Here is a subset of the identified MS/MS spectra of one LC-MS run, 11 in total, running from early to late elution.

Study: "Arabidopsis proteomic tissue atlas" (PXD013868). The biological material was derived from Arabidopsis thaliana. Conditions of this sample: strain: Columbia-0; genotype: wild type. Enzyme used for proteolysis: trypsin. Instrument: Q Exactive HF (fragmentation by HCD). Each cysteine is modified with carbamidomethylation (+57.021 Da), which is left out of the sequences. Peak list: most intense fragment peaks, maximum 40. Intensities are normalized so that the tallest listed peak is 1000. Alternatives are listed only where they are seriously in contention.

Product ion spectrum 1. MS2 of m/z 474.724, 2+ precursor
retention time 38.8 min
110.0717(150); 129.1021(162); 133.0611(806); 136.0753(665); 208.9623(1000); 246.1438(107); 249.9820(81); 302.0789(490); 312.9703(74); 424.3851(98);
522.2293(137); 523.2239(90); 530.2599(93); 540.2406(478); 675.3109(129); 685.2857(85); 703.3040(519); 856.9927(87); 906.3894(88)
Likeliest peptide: HSDTVYIN - strong
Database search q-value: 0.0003 | Measured neutral mass: 947.433 Da | Residues the ladder does not order: H1-V5
Identified fragments: 133.0611 -> y1, 136.0753 -> Imm-Y, 703.3040 -> b6, 540.2406 -> b5, 110.0717 -> Imm-H, 522.2293 -> b5-H2O, 675.3109 -> a6, 246.1438 -> y2, 685.2857 -> b6-H2O

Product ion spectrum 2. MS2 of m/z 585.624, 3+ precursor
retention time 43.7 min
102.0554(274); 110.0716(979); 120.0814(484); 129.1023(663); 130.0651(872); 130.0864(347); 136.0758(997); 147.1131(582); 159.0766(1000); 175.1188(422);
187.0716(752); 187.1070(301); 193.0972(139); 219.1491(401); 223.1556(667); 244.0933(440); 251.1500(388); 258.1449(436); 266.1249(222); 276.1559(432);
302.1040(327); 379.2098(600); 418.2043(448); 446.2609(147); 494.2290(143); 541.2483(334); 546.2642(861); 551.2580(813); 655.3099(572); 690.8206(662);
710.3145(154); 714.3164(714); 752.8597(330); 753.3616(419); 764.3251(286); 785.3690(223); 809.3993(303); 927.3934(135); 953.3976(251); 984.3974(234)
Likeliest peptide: HIGREEEETVEAVEK - very strong
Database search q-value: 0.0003 | Measured neutral mass: 1753.850 Da | Residues the ladder does not order: G3-T9, V10-E11
Identified fragments: 110.0716 -> Imm-H, 223.1556 -> a2, 129.1023 -> y1-H2O, 690.8206 -> b12²⁺, 379.2098 -> y7-H2O²⁺, 147.1131 -> y1, 655.3099 -> b11²⁺, 258.1449 -> y2-H2O, 276.1559 -> y2, 753.3616 -> y13²⁺ M+1, 251.1500 -> b2, 130.0864 -> y1-NH3, 541.2483 -> b9²⁺, 752.8597 -> y13²⁺, 809.3993 -> y14²⁺, 102.0554 -> Imm-E, 446.2609 -> y4

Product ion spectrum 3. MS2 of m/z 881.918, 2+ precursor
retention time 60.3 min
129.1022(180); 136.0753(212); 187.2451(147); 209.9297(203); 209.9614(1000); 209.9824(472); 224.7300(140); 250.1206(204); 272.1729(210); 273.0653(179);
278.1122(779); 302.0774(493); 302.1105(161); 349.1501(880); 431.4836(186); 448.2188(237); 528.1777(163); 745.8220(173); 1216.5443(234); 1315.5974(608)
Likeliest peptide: NYAVVDEGDSVNEVPR - strong
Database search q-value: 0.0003 | Measured neutral mass: 1761.821 Da | Residues the ladder does not order: N1-Y2, D6-V14, P15-R16
Identified fragments: 349.1501 -> b3, 278.1122 -> b2, 1315.5974 -> y12, 448.2188 -> b4, 1216.5443 -> y11, 136.0753 -> Imm-Y, 272.1729 -> y2, 250.1206 -> a2

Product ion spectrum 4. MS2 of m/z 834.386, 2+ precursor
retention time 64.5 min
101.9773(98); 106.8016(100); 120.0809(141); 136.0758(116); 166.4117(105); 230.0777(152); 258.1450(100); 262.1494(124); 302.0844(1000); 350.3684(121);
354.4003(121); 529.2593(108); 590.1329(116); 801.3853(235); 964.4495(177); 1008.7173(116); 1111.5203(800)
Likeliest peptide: LDDNVFYSSDHLSR - strong
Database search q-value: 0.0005 | Measured neutral mass: 1666.757 Da | Residues the ladder does not order: L1-V5, S8-L12, S13-R14
Identified fragments: 1111.5203 -> y9, 801.3853 -> y7, 964.4495 -> y8, 230.0777 -> int DN, 120.0809 -> Imm-F, 262.1494 -> y2, 136.0758 -> Imm-Y

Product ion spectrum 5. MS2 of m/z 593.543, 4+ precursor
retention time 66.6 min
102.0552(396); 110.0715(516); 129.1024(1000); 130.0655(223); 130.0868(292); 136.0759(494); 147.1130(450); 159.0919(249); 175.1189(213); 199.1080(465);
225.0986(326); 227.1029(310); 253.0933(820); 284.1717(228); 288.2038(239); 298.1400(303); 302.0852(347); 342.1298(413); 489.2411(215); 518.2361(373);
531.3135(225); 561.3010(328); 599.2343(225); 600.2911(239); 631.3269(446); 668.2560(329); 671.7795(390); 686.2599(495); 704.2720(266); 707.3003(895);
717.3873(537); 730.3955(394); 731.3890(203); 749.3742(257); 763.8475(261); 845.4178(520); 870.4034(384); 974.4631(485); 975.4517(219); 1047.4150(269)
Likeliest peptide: RSGSTIDDHDEEALKWAALEK - strong
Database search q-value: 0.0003 | Measured neutral mass: 2370.143 Da | Residues the ladder does not order: R1-T5, I6-E12, A17-E20
Identified fragments: 129.1024 -> y1-H2O, 707.3003 -> b13²⁺, 717.3873 -> y6, 110.0715 -> Imm-H, 147.1130 -> y1, 102.0552 -> Imm-E, 671.7795 -> b12²⁺, 130.0868 -> y1-NH3, 763.8475 -> b14²⁺, 159.0919 -> Imm-W, 531.3135 -> y5, 130.0655 -> y2-NH3²⁺, 489.2411 -> b5

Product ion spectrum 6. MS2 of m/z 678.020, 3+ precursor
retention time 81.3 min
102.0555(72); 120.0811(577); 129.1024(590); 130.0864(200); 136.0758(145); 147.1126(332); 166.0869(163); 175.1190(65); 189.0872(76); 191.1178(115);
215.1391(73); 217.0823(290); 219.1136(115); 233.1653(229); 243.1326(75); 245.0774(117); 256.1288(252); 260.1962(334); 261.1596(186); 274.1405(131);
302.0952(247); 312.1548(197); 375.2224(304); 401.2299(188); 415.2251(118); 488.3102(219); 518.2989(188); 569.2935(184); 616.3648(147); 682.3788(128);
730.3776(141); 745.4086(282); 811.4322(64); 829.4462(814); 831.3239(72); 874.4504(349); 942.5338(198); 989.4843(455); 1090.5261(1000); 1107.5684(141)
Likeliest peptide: LFKEPDVITDEEQLDIK - very strong
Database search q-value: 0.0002 | Measured neutral mass: 2031.038 Da | Residues the ladder does not order: L1-F2, K3-E4, P5-D6
Identified fragments: 1090.5261 -> y9, 829.4462 -> b7, 129.1024 -> y1-H2O, 120.0811 -> Imm-F, 989.4843 -> y8, 874.4504 -> y7, 260.1962 -> y2, 147.1126 -> y1, 375.2224 -> y3, 217.0823 -> int TD, 745.4086 -> y6, 233.1653 -> a2, 488.3102 -> y4, 130.0864 -> y1-NH3, 942.5338 -> b8, 312.1548 -> int PDV, 518.2989 -> b4, 261.1596 -> b2, 616.3648 -> y5, 730.3776 -> b6, 415.2251 -> b7²⁺, 245.0774 -> int DE, 189.0872 -> int TD-CO, 215.1391 -> int IT, 102.0555 -> Imm-E, 811.4322 -> b7-H2O

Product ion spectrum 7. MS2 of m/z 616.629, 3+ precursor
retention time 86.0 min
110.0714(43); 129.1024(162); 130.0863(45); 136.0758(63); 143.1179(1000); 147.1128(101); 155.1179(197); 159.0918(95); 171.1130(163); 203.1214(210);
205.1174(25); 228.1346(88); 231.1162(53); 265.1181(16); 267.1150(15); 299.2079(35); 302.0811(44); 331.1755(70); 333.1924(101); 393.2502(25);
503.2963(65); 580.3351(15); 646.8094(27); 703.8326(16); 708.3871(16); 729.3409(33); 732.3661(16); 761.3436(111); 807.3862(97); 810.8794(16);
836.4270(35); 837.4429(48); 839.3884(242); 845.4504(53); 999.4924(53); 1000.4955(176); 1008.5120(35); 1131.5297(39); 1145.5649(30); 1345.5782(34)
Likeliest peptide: GIGVDNM(ox)HYLNDGLWK - very strong
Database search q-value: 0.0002 | Measured neutral mass: 1846.865 Da | Residues the ladder does not order: G1-I2, N11-D12, G13-L14
Identified fragments: 143.1179 -> a2, 839.3884 -> y14²⁺, 171.1130 -> b2, 129.1024 -> y1-H2O, 761.3436 -> y12²⁺, 147.1128 -> y1, 333.1924 -> y2, 807.3862 -> y14-CH4SO²⁺, 159.0918 -> Imm-W, 228.1346 -> b3, 503.2963 -> y4, 136.0758 -> Imm-Y, 845.4504 -> y7, 130.0863 -> y1-NH3, 110.0714 -> Imm-H, 1008.5120 -> y8, 1345.5782 -> b12, 729.3409 -> y12-CH4SO²⁺, 1145.5649 -> y9, 646.8094 -> y10²⁺, 703.8326 -> y11²⁺, 732.3661 -> y6, 810.8794 -> y13²⁺

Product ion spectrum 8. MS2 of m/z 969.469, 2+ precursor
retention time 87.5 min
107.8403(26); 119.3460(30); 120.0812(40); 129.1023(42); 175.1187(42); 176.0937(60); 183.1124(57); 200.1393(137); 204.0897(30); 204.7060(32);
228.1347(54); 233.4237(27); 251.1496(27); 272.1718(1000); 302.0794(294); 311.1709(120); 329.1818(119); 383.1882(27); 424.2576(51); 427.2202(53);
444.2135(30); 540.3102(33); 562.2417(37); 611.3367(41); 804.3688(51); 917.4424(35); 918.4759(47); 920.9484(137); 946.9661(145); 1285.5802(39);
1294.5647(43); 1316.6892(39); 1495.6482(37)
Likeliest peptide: AGSIDETRSFESTERPR - strong
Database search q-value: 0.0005 | Measured neutral mass: 1936.923 Da | Residues the ladder does not order: A1-I4, E6-S9, F10-R15
Identified fragments: 272.1718 -> y2, 311.1709 -> b4-H2O, 329.1818 -> b4, 175.1187 -> y1, 120.0812 -> Imm-F, 917.4424 -> b9, 444.2135 -> b5

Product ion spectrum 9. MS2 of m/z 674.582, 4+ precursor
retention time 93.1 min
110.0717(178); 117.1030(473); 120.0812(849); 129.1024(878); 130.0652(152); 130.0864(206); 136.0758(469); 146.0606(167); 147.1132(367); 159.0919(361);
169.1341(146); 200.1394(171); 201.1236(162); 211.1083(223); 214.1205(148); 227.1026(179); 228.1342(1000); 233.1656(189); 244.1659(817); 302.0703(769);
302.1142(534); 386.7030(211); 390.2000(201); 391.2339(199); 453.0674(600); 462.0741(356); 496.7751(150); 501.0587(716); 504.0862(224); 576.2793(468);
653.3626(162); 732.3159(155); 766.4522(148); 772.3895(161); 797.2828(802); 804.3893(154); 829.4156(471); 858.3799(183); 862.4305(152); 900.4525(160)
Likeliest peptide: WKAPM(ox)IDNPEFKDDPELYVFPK - strong
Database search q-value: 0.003 | Measured neutral mass: 2694.299 Da | Residues the ladder does not order: W1-N8, P9-D14, P15-E16, Y18-V19
Identified fragments: 129.1024 -> y1-H2O, 120.0812 -> Imm-F, 244.1659 -> y2, 136.0758 -> Imm-Y, 147.1132 -> y1, 159.0919 -> Imm-W, 130.0864 -> y1-NH3, 391.2339 -> y3, 653.3626 -> y5, 732.3159 -> int PEFKDD, 862.4305 -> y14²⁺, 496.7751 -> y8²⁺, 766.4522 -> y6

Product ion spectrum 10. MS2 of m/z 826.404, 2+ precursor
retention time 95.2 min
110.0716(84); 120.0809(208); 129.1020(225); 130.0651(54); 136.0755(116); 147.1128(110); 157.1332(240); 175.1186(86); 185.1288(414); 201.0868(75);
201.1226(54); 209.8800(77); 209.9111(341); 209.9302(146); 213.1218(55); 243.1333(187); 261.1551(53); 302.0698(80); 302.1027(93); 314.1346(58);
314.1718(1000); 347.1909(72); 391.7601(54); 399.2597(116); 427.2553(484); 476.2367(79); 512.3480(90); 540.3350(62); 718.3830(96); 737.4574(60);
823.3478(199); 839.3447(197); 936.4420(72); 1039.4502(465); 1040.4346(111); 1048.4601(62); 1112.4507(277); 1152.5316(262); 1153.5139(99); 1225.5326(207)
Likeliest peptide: LAELLCLSM(ox)EEAEK - strong
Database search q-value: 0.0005 | Measured neutral mass: 1650.793 Da | Residues the ladder does not order: L1-A2, C6-L7, S8-E10, A12-E13
Identified fragments: 314.1718 -> b3, 427.2553 -> b4, 185.1288 -> b2, 1112.4507 -> y9, 157.1332 -> a2, 129.1020 -> y1-H2O, 1225.5326 -> y10, 839.3447 -> y7, 243.1333 -> int EL, 399.2597 -> a4, 147.1128 -> y1, 512.3480 -> a5, 476.2367 -> y4, 201.0868 -> int AE, 347.1909 -> y3, 540.3350 -> b5, 1048.4601 -> y9-CH4SO, 201.1226 -> int LS

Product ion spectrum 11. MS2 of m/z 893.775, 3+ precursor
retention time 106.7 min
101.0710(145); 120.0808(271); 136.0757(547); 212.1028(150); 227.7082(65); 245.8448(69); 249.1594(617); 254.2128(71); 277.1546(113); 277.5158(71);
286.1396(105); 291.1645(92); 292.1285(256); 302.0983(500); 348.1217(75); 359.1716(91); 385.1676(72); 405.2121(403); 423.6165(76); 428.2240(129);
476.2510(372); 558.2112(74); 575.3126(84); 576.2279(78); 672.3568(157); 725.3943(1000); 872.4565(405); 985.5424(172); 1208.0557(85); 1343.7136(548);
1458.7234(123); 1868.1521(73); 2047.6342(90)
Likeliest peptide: LYQAVDAAEM(ox)LDPNFLFPSLHSGK - strong
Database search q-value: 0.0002 | Measured neutral mass: 2678.303 Da | Residues the ladder does not order: L1-Y2, D6-L11, P13-F15, P18-L20, S22-K24
Identified fragments: 725.3943 -> y7, 249.1594 -> a2, 1343.7136 -> y12, 136.0757 -> Imm-Y, 872.4565 -> y8, 405.2121 -> b3, 476.2510 -> b4, 120.0808 -> Imm-F, 292.1285 -> int YQ, 985.5424 -> y9, 672.3568 -> y12²⁺, 212.1028 -> int PN, 101.0710 -> Imm-Q, 428.2240 -> y4, 1458.7234 -> y13, 277.1546 -> b2, 286.1396 -> int AVD, 291.1645 -> y3, 359.1716 -> int PNF, 575.3126 -> b5, 348.1217 -> int AEM(ox)